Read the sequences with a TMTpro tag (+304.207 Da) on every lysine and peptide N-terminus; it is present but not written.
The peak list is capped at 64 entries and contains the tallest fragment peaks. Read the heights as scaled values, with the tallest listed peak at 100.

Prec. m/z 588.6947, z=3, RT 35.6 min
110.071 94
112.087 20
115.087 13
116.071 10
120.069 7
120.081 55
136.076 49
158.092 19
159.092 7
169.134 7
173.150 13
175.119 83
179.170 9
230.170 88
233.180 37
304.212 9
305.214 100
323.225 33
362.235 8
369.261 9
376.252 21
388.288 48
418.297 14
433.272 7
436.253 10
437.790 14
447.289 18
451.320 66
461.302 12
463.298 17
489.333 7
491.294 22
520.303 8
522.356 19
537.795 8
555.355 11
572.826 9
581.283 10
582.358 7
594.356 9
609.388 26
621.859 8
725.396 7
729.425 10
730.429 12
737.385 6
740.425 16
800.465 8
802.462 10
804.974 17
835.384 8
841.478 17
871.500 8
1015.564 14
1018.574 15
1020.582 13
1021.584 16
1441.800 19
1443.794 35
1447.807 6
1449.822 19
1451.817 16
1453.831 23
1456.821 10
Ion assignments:
mz,ion
159.09,immonium W
305.21,whole tag
451.32,y1
463.30,a1
491.29,b1
522.36,y2
609.39,y3
621.86,b5(2+)
740.43,y4
841.48,y5
Interpretation: WKTMSAK (90%)
Mods: only the fixed ones
Theoretical neutral mass: 1763.0585 Da
Mass error: +2.1 ppm
Intensity explained: 22%
Precursor neutral mass: 1763.062 Da
Order not shown by the fragments: none

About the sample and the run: The sample was obtained from Homo sapiens. Sample details: strain: LNCaP; material: nuclear lysate. The proteins underwent trypsin digestion. Instrument: Orbitrap Exploris 480 (fragmentation by HCD).